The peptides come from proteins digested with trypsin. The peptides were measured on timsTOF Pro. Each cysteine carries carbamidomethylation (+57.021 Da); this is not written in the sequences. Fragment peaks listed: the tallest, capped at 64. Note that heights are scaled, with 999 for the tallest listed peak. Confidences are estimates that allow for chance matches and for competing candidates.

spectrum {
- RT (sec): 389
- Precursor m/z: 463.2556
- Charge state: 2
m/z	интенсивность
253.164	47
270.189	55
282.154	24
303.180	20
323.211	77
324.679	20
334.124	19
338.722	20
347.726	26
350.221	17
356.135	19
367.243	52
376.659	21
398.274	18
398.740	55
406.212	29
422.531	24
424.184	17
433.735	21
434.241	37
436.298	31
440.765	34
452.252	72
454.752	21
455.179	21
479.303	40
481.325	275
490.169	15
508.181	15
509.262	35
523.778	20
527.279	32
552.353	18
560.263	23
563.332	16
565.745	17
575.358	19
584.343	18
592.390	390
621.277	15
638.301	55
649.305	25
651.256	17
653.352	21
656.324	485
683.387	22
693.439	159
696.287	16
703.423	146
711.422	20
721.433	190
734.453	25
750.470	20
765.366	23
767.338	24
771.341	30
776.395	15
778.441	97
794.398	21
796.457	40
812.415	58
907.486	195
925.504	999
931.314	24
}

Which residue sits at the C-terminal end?
E, glutamate.

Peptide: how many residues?
A total of 8 residues.

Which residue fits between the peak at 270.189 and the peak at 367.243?
With a residue mass of 97.053, proline (P) matches the gap of 97.054.

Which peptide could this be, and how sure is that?
#1 IRPPKEGE | 98%

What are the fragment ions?
b_2-NH3 (253.164); b_2 (270.189); y_3 (334.124); b_3-NH3 (350.221); b_3 (367.243); precursor-NH3^2 (454.752); internal-RPPK (479.303); b_5-NH3 (575.358); b_5 (592.390); y_6 (656.324); a_6 (693.439); b_6-H2O (703.423); b_6 (721.433); y_7 (812.415); precursor (925.504)

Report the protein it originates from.
Molecular chaperone DnaJ (CA606_00140, A0A290MFL5), residues 16 to 23.

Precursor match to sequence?
m/z calculated: 463.2587. Resulting error: -6.7 ppm.

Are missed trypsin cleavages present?
No cut occurred after K5, so the count is 1.

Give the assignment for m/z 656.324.
The ion y_6 accounts for m/z 656.324: the last 6 residues (PPKEGE), charge 1+.